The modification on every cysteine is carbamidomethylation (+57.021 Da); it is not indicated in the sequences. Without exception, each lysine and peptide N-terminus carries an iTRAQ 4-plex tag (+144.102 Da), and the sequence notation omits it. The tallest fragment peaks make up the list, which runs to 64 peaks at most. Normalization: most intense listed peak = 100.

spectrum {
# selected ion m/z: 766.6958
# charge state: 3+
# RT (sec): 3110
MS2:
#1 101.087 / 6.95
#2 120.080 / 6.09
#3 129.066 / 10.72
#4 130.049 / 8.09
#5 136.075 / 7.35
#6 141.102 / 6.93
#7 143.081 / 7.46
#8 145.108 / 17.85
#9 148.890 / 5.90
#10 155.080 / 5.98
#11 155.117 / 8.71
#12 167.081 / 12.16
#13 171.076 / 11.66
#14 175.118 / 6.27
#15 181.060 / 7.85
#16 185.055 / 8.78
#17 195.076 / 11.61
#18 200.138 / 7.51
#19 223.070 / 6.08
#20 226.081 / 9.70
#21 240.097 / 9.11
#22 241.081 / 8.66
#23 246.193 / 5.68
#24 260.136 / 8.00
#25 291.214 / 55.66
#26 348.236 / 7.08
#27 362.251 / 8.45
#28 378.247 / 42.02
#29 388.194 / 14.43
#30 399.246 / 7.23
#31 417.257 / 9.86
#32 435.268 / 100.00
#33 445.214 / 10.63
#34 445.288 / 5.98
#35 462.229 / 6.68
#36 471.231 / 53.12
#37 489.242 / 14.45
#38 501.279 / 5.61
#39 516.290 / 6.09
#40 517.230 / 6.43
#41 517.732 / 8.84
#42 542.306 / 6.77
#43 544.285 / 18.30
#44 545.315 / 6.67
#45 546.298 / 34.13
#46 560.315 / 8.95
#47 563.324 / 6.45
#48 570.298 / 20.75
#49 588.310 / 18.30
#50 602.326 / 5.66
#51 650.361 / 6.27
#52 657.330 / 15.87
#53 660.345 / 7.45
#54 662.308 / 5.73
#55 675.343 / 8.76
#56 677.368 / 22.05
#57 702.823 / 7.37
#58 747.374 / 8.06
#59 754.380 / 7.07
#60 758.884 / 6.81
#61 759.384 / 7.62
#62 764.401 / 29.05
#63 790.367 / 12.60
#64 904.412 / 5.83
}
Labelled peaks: 291.214 (y1 +K), 378.247 (y2 +S), 435.268 (y3 +G), 563.324 (y4 +Q), 677.368 (y5 +N), 764.401 (y6 +S), 260.136 (b1 +D), 388.194 (b2 +Q), 489.242 (b3 +T), 588.310 (b4 +V), 675.343 (b5 +S), 790.367 (b6 +D), 904.412 (b7 +N), 417.257 (y3-H2O), 545.315 (y4-H2O), 546.298 (y4-NH3), 660.345 (y5-NH3), 747.374 (y6-NH3), 471.231 (b3-H2O), 570.298 (b4-H2O), 657.330 (b5-H2O), 560.315 (a4), 145.108 (cleaved tag)
Best hit: DQTVSDNELQEMSNQGSK, 99%
Modified residues: only the fixed ones; Chemical formula: C86[13C]6H152N26[15N]2O38S; Calculated mass: 2297.0685 Da; Precursor error: -1.3 ppm; Share of listed intensity explained: 62%; Bonds covered: 13 of 17; Protein: Clusterin (CLU, P10909); Taxon: Homo sapiens; Residues the ladder does not order: E8-M12

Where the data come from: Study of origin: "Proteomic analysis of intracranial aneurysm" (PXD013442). Sample from Homo sapiens. Recorded for this sample: material: brain vessel tissue; groups in itraq mix: control and three intracranial aneurysm subgroups (pooled). Protein digestion was performed with trypsin. Precursors were fragmented using HCD; instrument: LTQ Orbitrap.